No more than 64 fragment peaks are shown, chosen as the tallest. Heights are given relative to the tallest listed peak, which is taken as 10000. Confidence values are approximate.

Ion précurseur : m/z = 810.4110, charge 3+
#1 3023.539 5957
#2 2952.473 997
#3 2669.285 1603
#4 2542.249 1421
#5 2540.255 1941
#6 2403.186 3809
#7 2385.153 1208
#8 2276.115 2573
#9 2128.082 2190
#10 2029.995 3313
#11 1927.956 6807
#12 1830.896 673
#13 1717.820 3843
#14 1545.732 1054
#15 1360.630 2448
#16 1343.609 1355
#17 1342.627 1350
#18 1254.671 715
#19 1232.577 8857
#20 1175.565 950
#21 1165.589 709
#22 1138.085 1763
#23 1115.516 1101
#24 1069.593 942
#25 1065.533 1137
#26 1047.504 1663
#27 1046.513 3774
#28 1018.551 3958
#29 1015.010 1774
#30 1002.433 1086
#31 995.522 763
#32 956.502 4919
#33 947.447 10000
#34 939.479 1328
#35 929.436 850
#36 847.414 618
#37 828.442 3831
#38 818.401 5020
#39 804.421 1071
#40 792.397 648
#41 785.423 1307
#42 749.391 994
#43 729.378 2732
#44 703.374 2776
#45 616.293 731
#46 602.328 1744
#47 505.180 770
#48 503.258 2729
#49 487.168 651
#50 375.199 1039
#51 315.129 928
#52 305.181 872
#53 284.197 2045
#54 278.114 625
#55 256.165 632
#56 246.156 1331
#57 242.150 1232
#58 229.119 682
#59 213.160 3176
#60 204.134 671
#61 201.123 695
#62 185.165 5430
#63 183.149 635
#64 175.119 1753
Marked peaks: y1 +R at 175.119, y2 +A at 246.156, y3 +E at 375.199, y4 +Q at 503.258, y5 +V at 602.328, y6 +T at 703.374, y7 +D at 818.401, y8 +E at 947.447, y9 +V at 1046.513, y10 +E at 1175.565, y11 +G at 1232.577, y12 +Q at 1360.630, b5 at 616.293, b6 +L at 729.378, b7 +V at 828.442, b8 +Q at 956.502, b9 +I at 1069.593, b11 +QG at 1254.671, y8-H2O at 929.436, y12-H2O at 1342.627, y12-NH3 at 1343.609, b8-NH3 at 939.479, int. LV-CO at 185.165, int. TV at 201.123, int. LV at 213.160, int. DL at 229.119, int. QI at 242.150, int. QGE at 315.129
First choice: (carb)-KLESDLVQIQGEVEDTVQEAR (prob. 75%)

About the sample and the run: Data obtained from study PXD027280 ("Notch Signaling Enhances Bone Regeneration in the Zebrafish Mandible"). The sample was obtained from Danio rerio. Experimental condition: material: regenerating mandible tissue. Proteins were proteolysed with trypsin. Spectrometer: Q Exactive HF. Where isotope peaks gave a fragment's charge, it was converted to its singly charged m/z.